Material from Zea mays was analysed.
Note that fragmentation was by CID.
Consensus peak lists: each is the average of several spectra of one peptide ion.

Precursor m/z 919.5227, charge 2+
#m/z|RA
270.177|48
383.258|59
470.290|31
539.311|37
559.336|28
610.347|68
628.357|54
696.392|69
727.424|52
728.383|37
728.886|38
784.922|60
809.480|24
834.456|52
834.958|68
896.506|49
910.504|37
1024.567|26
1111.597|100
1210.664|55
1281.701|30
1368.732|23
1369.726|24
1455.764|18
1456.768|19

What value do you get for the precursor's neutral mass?
1837.031 Da; that is (m/z − 1.00728) times 2.

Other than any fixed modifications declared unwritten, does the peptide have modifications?
No reportable modification.

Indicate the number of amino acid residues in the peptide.
The peptide is 18 residues long.

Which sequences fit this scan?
{"AVVLSSAVSQSLHELAVK": "high, 99%"}

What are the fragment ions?
* 559.336 = y5
* 696.392 = y6
* 809.480 = y7
* 896.506 = y8
* 1024.567 = y9
* 1111.597 = y10
* 1210.664 = y11
* 1281.701 = y12
* 1368.732 = y13
* 1455.764 = y14
* 728.383 = y14^2+
* 784.922 = y15^2+
* 834.456 = y16^2+
* 270.177 = b3
* 383.258 = b4
* 470.290 = b5
* 628.357 = b7
* 727.424 = b8
* 539.311 = b6-H2O
* 610.347 = b7-H2O
* 910.504 = precursor-H2O^2+
* 728.886 = y14^2+ iso1
* 834.958 = y16^2+ iso1
* 1369.726 = y13 iso1
* 1456.768 = y14 iso1